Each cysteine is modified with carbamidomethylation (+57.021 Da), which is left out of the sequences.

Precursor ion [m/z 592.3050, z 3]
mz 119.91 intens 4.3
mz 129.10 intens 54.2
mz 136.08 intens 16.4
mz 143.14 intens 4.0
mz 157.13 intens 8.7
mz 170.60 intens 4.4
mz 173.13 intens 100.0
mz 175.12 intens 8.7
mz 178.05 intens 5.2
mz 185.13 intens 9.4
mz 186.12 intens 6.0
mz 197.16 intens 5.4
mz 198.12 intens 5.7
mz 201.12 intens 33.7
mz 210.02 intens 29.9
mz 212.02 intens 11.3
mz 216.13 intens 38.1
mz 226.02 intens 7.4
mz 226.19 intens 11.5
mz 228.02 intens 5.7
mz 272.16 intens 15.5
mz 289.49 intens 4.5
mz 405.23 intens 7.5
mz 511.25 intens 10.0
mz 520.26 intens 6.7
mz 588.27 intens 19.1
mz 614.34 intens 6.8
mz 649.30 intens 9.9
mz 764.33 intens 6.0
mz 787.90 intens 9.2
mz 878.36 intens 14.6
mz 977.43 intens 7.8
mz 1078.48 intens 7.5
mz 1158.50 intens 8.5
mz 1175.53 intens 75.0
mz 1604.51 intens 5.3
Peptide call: SLAISKPTVNDEDMVR
P(correct): 0.99
Modifications: none | Chemical formula: C74H127N21O27S | Error: +0.0 ppm | Matched intensity: 67% | Cleavages seen: 11 of 15 | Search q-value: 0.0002 | Order not fixed by the main ion series: S1-L2, I4-K6, M14-V15
Explained peaks:
mz 119.91 intens 4.3 "unassigned"
mz 129.10 intens 54.2 "unassigned"
mz 136.08 intens 16.4 "unassigned"
mz 143.14 intens 4.0 "unassigned"
mz 157.13 intens 8.7 "internal LA-CO"
mz 170.60 intens 4.4 "unassigned"
mz 173.13 intens 100.0 "a2"
mz 175.12 intens 8.7 "y1"
mz 178.05 intens 5.2 "unassigned"
mz 185.13 intens 9.4 "internal LA"
mz 186.12 intens 6.0 "unassigned"
mz 197.16 intens 5.4 "unassigned"
mz 198.12 intens 5.7 "internal SK-H2O"
mz 201.12 intens 33.7 "b2"
mz 210.02 intens 29.9 "unassigned"
mz 212.02 intens 11.3 "unassigned"
mz 216.13 intens 38.1 "internal SK"
mz 226.02 intens 7.4 "unassigned"
mz 226.19 intens 11.5 "unassigned"
mz 228.02 intens 5.7 "unassigned"
mz 272.16 intens 15.5 "b3"
mz 289.49 intens 4.5 "unassigned"
mz 405.23 intens 7.5 "y3"
mz 511.25 intens 10.0 "unassigned"
mz 520.26 intens 6.7 "y4"
mz 588.27 intens 19.1 "y10²⁺"
mz 614.34 intens 6.8 "unassigned"
mz 649.30 intens 9.9 "y5"
mz 764.33 intens 6.0 "y6"
mz 787.90 intens 9.2 "y14²⁺"
mz 878.36 intens 14.6 "y7"
mz 977.43 intens 7.8 "y8"
mz 1078.48 intens 7.5 "y9"
mz 1158.50 intens 8.5 "y10-NH3"
mz 1175.53 intens 75.0 "y10"
mz 1604.51 intens 5.3 "unassigned"

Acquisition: Proteins were cut into peptides with trypsin. Mass spectrometer: Q Exactive. Fragmentation method: HCD.